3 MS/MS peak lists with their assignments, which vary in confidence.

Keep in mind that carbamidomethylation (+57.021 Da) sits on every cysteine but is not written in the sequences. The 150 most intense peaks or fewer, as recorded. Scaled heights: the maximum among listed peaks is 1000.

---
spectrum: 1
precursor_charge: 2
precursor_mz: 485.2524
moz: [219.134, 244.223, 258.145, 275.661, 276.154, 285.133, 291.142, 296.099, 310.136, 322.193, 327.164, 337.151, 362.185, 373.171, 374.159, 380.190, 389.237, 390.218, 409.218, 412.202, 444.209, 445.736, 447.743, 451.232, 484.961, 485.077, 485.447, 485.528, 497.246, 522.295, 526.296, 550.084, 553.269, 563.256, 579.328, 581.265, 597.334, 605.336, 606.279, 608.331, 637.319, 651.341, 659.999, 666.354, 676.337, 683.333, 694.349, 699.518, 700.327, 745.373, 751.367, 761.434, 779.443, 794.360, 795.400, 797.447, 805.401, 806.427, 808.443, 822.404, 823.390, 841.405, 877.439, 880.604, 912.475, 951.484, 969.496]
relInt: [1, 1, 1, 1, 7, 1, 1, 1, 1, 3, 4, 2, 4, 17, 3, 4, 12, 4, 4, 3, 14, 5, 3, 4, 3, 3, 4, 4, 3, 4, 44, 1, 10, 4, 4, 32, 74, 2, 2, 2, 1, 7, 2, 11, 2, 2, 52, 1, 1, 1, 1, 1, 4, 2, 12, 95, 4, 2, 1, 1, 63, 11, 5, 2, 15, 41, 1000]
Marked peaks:
276.154 y2
389.237 y3
526.296 y4
597.334 y5
797.447 y6
912.475 y7
373.171 b3
444.209 b4
581.265 b5
694.349 b6
823.390 b7
412.202 b7 2+
258.145 y2-H2O
579.328 y5-H2O
779.443 y6-H2O
390.218 y6-H2O 2+
563.256 b5-H2O
676.337 b6-H2O
553.269 a5
666.354 a6
795.400 a7
969.496 prec
380.190 internal-HIE
409.218 internal-K[+72.0211]AH
Sequence: GDK[+72.0211]AHIEK - 75% or something else - 25%

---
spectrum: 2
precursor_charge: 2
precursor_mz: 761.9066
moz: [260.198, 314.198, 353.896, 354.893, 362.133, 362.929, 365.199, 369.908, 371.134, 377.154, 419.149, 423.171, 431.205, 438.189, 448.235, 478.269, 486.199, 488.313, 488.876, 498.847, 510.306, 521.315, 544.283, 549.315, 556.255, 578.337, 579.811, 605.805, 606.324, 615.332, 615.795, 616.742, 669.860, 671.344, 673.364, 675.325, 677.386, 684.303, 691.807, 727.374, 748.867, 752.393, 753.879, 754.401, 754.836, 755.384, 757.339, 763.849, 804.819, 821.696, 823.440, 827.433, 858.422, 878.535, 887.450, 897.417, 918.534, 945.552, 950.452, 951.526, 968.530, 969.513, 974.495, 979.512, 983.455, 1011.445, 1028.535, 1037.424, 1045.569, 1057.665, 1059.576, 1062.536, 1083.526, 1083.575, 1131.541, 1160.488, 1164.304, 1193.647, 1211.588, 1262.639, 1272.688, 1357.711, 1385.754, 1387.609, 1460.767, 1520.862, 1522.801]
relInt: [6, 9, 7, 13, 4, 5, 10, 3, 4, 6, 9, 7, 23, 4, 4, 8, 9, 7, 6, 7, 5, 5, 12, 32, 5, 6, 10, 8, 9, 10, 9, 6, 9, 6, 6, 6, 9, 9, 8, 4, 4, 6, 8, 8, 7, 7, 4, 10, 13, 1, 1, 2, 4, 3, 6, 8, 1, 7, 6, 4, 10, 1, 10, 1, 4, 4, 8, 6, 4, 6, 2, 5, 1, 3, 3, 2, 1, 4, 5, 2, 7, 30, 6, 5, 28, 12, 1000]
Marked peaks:
431.205 y3
544.283 y4
887.450 y6
974.495 y7
579.811 y9 2+
1385.754 y11
365.199 b3
478.269 b4
549.315 b5
979.512 b8
615.332 b10 2+
1357.711 b11
606.324 b10-H2O 2+
521.315 a5
951.526 a8
1522.801 prec
Sequence: HNLLASK[+86.0368]EIHQF - 40% or something else - 60%

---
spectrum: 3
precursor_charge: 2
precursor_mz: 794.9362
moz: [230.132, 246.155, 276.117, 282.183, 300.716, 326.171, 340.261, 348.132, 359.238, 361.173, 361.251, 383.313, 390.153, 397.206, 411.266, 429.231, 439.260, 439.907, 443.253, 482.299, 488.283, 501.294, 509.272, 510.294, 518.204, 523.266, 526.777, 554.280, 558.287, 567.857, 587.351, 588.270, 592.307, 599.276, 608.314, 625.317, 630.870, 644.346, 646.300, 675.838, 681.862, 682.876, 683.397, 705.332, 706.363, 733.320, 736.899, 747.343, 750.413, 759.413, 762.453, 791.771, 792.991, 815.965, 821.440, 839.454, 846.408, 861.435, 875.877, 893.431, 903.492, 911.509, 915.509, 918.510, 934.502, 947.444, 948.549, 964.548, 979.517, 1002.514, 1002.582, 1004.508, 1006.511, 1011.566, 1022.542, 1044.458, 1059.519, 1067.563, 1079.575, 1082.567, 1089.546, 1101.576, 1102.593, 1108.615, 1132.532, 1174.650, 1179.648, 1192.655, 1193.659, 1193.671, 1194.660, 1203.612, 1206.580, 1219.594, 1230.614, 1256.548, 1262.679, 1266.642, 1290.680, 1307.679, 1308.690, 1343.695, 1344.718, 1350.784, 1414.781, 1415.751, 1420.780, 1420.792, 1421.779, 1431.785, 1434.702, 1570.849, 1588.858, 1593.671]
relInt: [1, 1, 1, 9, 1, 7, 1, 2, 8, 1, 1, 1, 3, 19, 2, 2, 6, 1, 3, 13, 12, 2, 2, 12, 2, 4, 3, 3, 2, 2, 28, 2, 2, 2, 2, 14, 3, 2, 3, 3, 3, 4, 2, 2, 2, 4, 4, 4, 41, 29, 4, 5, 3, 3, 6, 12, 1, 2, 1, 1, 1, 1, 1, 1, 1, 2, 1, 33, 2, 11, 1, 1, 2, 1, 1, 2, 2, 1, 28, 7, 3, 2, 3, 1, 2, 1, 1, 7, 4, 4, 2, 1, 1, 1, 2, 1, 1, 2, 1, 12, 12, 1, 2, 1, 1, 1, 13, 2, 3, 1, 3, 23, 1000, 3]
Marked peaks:
246.155 y2
359.238 y3
488.283 y4
587.351 y5
750.413 y6
964.548 y7
1079.575 y8
1192.655 y9
1307.679 y10
1420.780 y11
759.413 y12 2+
282.183 b3
397.206 b4
510.294 b5
625.317 b6
839.454 b7
1002.514 b8
1101.576 b9
1230.614 b10
1343.695 b11
1174.650 y9-H2O
821.440 b7-H2O
482.299 a5
1588.858 prec
326.171 internal-PLD
443.253 internal-LDK[+86.0368]
554.280 internal-PLDLD
1193.659 y9 isotope
1194.660 y9 2nd isotope
1308.690 y10 isotope
1421.779 y11 isotope
Sequence: APLDLDK[+86.0368]YVEIAR - 90%

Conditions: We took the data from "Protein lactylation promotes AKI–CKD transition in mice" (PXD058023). The sample is from Mus musculus. The digest was prepared with trypsin. Data were collected on timsTOF Pro. Fragment peaks have been charge-reduced to 1+ wherever their charge could be determined.